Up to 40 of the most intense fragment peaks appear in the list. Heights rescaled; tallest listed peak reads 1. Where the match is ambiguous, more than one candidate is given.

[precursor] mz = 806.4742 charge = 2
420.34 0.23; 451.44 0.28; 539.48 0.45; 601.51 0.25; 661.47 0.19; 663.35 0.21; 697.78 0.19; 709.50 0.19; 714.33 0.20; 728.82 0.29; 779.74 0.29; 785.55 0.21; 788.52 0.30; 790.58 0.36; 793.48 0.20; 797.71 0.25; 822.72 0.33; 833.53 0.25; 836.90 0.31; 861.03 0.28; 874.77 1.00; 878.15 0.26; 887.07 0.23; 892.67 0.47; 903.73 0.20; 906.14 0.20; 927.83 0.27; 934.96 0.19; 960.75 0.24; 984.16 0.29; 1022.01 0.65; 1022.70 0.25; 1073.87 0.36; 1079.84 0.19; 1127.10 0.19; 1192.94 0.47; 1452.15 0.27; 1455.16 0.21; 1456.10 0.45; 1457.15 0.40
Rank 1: [+304.2071]-DLQEIGIPLGPR 0.99
Calculated mass: 1610.9316 Da
Backbone bonds with an ion: 7 of 11
Source protein: Triacylglycerol hydrolase DDHD2 (DDHD2, O94830)
Protein positions: 423-434
Species: Homo sapiens
Measured neutral mass: 1610.934 Da
Residues the ladder does not order: P8-R12
Peaks accounted for: 539.48 [y5], 709.50 [y7], 822.72 [y8], 1079.84 [y10], 1192.94 [y11], 420.34 [b1], 661.47 [b3], 790.58 [b4], 903.73 [b5], 960.75 [b6], 1073.87 [b7], 797.71 [parent-H2O^2]

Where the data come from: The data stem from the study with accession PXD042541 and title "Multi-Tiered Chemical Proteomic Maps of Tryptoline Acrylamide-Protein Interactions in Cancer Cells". The origin of the sample is Homo sapiens. Human cancer cells treated with alkynylated stereoprobes; labelled proteins enriched and analysed by multiplexed chemoproteomic LC-MS/MS on Orbitrap Fusion/Eclipse. The sample was digested using trypsin. Fragment ions were generated by CID. MS2 resolution: low (0.5 m/z tolerance).